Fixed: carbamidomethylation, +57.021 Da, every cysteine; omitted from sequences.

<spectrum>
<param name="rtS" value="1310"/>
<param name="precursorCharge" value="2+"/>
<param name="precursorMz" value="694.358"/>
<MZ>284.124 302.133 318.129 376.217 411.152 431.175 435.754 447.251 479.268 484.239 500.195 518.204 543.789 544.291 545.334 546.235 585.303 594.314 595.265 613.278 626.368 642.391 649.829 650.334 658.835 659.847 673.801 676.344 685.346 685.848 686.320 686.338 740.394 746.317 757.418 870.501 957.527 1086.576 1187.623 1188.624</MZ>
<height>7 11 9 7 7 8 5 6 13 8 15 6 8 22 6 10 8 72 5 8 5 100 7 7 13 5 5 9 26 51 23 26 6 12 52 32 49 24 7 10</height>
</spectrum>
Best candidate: AETESIDPEKLR
P(correct): 0.99
PTMs: none
Chemical formula: C58H98N16O23
Share of listed intensity explained: 79%
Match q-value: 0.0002
Source protein: Portal protein (11, Q9B0B0)
Protein positions: 2-13
Protein's organism: Mycobacterium phage
Stretches of unproven order: E9-R12
Fragment ions: 284.124 = b3-H2O; 302.133 = b3; 318.129 = int(TES); 431.175 = b4; 435.754 = y7++; 479.268 = y8++; 500.195 = b5-H2O; 518.204 = b5; 543.789 = y9++; 545.334 = y4; 585.303 = y10-H2O++; 594.314 = y10++; 613.278 = b6-H2O; 642.391 = y5; 649.829 = y11-H2O++; 650.334 = y11-H2O++ isotope; 658.835 = y11++; 685.346 = precursor-H2O++; 685.848 = precursor-NH3++; 740.394 = y6-NH3; 746.317 = b7; 757.418 = y6; 870.501 = y7; 957.527 = y8; 1086.576 = y9; 1187.623 = y10

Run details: This sample is of Mycobacterium phage Bxb1 origin. Highly purified mycobacteriophage Bxb1 particles were digested to identify the proteins associated with the phage particle. A single run of purified phage particles was analysed. Recorded for this sample: material: purified phage particles; extract: SDS lysate, S-trap tryptic digest. Peptides were produced with trypsin as the protease. Data acquired on timsTOF Pro 2.